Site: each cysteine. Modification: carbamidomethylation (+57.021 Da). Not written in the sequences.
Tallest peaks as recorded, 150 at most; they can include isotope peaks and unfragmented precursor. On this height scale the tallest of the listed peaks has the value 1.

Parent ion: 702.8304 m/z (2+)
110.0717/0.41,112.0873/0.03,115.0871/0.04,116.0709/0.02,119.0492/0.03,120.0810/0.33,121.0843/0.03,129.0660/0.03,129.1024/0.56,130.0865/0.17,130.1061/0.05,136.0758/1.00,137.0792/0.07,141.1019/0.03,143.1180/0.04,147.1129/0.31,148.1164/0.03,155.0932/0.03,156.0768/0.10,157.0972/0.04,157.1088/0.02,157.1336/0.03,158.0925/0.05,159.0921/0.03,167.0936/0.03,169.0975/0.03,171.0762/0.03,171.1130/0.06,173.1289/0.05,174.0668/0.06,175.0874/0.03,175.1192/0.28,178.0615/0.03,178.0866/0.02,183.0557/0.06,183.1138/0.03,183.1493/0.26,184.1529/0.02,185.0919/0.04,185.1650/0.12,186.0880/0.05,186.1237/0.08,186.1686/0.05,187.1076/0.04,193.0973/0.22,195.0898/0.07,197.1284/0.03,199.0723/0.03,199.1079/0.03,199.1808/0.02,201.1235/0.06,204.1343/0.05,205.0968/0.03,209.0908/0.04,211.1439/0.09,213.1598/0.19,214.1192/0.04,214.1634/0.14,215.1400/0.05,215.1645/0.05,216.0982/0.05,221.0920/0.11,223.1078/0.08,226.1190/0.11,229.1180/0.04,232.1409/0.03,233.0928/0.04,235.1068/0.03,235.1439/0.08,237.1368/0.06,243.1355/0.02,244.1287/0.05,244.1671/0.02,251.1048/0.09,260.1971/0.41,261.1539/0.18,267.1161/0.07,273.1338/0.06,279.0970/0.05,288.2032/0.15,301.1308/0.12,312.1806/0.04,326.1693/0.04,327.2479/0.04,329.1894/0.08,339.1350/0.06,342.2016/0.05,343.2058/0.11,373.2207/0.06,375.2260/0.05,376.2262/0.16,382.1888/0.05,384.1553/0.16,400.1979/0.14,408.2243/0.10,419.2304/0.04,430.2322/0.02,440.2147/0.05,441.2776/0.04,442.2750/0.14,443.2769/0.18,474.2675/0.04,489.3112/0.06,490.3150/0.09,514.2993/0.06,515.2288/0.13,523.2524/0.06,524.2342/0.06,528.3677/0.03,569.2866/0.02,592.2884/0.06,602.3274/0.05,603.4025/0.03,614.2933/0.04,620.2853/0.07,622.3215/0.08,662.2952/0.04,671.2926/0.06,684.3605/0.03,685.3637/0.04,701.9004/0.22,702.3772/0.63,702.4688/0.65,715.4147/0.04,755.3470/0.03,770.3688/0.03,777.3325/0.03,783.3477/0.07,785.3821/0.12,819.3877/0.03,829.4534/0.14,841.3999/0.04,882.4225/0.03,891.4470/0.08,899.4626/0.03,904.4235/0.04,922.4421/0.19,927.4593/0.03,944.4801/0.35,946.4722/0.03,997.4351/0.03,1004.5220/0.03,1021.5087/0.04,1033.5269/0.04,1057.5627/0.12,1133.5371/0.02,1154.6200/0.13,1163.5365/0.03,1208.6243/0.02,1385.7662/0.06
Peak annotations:
mz,ion
136.0758,imm(Y)
129.1024,y(1)-H2O
110.0717,imm(H)
120.0810,imm(F)
147.1129,y(1)
193.0973,a(2)
922.4421,y(7)
261.1539,y(2)
130.0865,y(1)-NH3
384.1553,b(3)
400.1979,YVH internal
515.2288,HYVD internal
785.3821,y(6)
221.0920,b(2)
408.2243,y(3)
622.3215,y(5)
620.2853,b(5)
137.0792,imm(Y) M+1
783.3477,b(6)
592.2884,a(5)
523.2524,y(4)
244.1287,y(2)-NH3
130.1061,y(1)-H2O M+1
1021.5087,y(8)
904.4235,y(7)-H2O
148.1164,y(1) M+1
997.4351,b(8)
882.4225,b(7)
755.3470,a(6)
121.0843,imm(F) M+1
Plausible peptides:
1. GYYVHYVDFNK	confident
Modified residues: none
Precursor error: -3.4 ppm
Matched intensity: 35%
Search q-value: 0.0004
Precursor neutral mass: 1403.646 Da
Order taken from the database: G1-Y2

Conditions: The study covers Spodoptera frugiperda and Trichoplusia ni. Recorded for this sample: strain: Sf21; material: cells; extract: tryptic peptides, high pH reversed-phase prefractionated; method: MaxQuant Andromeda peak list, HCD FTMS. The digest was prepared with trypsin. Fragment m/z values are singly charged equivalents where a charge could be assigned, and as recorded otherwise.